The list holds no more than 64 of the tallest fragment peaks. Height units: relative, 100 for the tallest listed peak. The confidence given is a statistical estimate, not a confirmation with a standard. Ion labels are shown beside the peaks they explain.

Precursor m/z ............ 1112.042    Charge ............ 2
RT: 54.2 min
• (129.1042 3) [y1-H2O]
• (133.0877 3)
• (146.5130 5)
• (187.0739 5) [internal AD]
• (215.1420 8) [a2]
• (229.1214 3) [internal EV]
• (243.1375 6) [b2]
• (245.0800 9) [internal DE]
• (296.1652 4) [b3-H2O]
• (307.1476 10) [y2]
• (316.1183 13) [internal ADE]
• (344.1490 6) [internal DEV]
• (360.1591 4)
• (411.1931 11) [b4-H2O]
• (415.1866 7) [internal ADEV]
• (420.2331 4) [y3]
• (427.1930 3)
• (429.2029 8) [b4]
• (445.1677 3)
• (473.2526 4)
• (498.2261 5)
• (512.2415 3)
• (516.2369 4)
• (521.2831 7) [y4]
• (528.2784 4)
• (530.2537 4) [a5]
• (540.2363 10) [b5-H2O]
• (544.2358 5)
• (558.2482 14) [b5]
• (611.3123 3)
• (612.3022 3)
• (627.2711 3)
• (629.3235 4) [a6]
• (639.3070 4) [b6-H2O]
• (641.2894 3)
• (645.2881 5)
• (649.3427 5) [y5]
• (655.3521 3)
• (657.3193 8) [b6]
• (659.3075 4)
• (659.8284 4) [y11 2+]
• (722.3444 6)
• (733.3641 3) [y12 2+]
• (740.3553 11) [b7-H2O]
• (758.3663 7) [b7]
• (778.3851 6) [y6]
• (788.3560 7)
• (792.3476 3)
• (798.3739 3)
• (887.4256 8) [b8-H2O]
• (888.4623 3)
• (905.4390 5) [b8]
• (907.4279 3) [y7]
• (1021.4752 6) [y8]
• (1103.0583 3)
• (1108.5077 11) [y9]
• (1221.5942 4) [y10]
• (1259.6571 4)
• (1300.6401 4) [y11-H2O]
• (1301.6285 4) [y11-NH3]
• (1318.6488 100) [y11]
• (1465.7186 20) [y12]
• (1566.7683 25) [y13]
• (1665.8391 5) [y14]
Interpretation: EIADEVTFPLSNEEQTLC[Carbamidomethyl]K (confidence 99%)
Elemental formula: C95H151N23O36S; Calculated monoisotopic mass: 2222.0413 Da; Explained intensity: 80%; From protein: Peptide deformylase (def, A0A7Z8CXL8); Position in protein: 17-35; Organism: Carnobacterium divergens; Neutral mass: 2222.069 Da

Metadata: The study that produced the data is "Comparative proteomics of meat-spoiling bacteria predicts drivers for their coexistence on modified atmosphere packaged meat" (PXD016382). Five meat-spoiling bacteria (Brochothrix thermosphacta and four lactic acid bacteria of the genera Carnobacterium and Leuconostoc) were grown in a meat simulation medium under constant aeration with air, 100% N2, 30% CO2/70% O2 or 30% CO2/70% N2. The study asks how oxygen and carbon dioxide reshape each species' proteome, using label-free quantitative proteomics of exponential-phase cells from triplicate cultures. Proteolytic enzyme: trypsin. The mass spectrometer used was Q Exactive HF-X, with HCD as the fragmentation method.